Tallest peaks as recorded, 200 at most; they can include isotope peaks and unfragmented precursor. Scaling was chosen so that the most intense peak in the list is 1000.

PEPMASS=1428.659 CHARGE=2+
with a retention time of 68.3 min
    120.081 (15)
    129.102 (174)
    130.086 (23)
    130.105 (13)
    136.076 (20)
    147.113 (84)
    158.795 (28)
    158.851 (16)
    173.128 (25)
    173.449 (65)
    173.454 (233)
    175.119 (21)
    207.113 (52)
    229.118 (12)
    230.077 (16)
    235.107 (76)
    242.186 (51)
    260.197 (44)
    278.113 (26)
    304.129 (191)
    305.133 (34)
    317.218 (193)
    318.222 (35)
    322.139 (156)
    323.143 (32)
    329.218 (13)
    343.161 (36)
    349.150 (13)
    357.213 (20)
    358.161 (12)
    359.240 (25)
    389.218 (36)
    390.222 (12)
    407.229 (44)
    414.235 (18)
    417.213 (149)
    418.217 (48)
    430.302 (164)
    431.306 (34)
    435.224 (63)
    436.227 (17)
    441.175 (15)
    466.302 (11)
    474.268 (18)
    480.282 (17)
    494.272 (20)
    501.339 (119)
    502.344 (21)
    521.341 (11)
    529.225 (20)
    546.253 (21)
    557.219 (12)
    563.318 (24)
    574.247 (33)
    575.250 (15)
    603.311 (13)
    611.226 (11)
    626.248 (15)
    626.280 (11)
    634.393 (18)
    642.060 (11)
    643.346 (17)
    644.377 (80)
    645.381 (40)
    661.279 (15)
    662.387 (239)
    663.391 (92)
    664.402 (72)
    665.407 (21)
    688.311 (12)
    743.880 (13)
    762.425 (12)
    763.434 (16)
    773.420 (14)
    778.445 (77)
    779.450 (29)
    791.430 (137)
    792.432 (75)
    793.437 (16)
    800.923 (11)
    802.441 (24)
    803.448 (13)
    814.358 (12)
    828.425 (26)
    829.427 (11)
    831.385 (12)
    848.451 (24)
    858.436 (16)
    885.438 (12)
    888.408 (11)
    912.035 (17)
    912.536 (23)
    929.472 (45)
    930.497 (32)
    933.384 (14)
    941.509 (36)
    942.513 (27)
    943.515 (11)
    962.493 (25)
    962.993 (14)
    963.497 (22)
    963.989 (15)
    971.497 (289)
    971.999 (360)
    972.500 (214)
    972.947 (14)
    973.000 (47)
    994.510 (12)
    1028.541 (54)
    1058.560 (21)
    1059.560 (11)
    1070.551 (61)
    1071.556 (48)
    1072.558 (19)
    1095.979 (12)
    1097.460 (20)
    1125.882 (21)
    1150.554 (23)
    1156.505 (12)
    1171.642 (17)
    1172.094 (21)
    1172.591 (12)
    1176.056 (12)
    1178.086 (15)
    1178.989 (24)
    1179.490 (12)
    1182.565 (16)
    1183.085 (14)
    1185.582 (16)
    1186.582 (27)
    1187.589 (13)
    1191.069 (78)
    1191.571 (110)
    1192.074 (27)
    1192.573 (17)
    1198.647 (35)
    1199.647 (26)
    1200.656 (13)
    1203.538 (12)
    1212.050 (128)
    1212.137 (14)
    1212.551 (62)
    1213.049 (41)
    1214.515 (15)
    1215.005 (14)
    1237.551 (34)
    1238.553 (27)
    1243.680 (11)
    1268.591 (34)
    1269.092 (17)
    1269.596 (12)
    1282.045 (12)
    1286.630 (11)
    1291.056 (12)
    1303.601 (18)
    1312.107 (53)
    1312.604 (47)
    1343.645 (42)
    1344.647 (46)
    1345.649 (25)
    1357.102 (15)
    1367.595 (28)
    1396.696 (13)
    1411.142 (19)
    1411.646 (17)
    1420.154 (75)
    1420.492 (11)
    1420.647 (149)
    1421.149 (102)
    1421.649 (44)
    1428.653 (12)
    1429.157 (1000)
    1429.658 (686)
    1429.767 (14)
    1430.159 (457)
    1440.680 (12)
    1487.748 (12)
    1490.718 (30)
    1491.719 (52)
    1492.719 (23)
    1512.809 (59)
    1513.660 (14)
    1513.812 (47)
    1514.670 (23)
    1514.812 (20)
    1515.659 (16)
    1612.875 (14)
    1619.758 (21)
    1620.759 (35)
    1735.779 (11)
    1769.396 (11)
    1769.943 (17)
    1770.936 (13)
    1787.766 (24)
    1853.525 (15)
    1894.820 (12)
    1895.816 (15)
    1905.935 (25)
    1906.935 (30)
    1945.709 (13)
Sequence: SFSIKVEGNC[Carbamidomethyl]DEFGTDEYNYALGLK (secure, 99%)
Formula: C126H186N30O44S
Share of listed intensity explained: 40%
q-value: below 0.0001
Source protein: Peptidoglycan-associated lipoprotein (pal, A0AA86ALS5)
Organism: Sulfurospirillum multivorans
Measured neutral mass: 2855.303 Da
Order taken from the database: S1-F2, C10-D11, N19-Y20
Annotation: 147.113 y1 +K, 260.197 y2 +L, 317.218 y3 +G, 430.302 y4 +L, 501.339 y5 +A, 778.445 y7 +NY, 941.509 y8 +Y, 1070.551 y9 +E, 1185.582 y10 +D, 1286.630 y11 +T, 1343.645 y12 +G, 1490.718 y13 +F, 1619.758 y14 +E, 1894.820 y16 +C[Carbamidomethyl]D, 235.107 b2 +SF, 322.139 b3 +S, 435.224 b4 +I, 563.318 b5 +K, 662.387 b6 +V, 791.430 b7 +E, 848.451 b8 +G, 962.493 b9 +N, 1237.551 b11 +C[Carbamidomethyl]D, 1513.660 b13 +EF, 129.102 y1-H2O, 130.086 y1-NH3, 242.186 y2-H2O, 304.129 b3-H2O, 417.213 b4-H2O, 644.377 b6-H2O, 773.420 b7-H2O, 207.113 a2, 407.229 a4, 634.393 a6, 763.434 a7, 1420.154 p-NH3 2+, 1428.653 p 2+, 229.118 int. VE, 278.113 int. YN, 329.218 int. SIK, 349.150 int. NYA, 357.213 int. KVE, 414.235 int. KVEG, 441.175 int. YNY, 120.081 Imm-F, 136.076 Imm-Y, 130.105 y1-H2O isotope, 305.133 b3-H2O isotope, 318.222 y3 isotope, 323.143 b3 isotope, 418.217 b4-H2O isotope, 431.306 y4 isotope, 436.227 b4 isotope, 502.344 y5 isotope, 645.381 b6-H2O isotope, 663.391 b6 isotope, 779.450 y7 isotope, 792.432 b7 isotope, 793.437 b7 2nd isotope, 942.513 y8 isotope, 943.515 y8 2nd isotope, 963.497 b9 isotope, 1071.556 y9 isotope, 1072.558 y9 2nd isotope, 1238.553 b11 isotope, 1344.647 y12 isotope, 1345.649 y12 2nd isotope, 1420.647 p-NH3 2+ isotope, 1421.149 p-NH3 2+ 2nd isotope, 1421.649 p-NH3 2+ 3rd isotope, 1491.719 y13 isotope, 1492.719 y13 2nd isotope, 1514.670 b13 isotope, 1620.759 y14 isotope, 1895.816 y16 isotope

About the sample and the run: The study's record names Sulfurospirillum multivorans and Sulfurospirillum cavolei NBRC 109482. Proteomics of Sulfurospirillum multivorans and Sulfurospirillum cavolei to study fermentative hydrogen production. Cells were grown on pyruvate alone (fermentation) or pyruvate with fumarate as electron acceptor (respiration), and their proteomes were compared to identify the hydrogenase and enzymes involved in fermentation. The sample: material: cells; extract: crude extract, short SDS gel cleanup. The proteins were cleaved with trypsin. The spectra come from Orbitrap Fusion, and fragmentation was by HCD.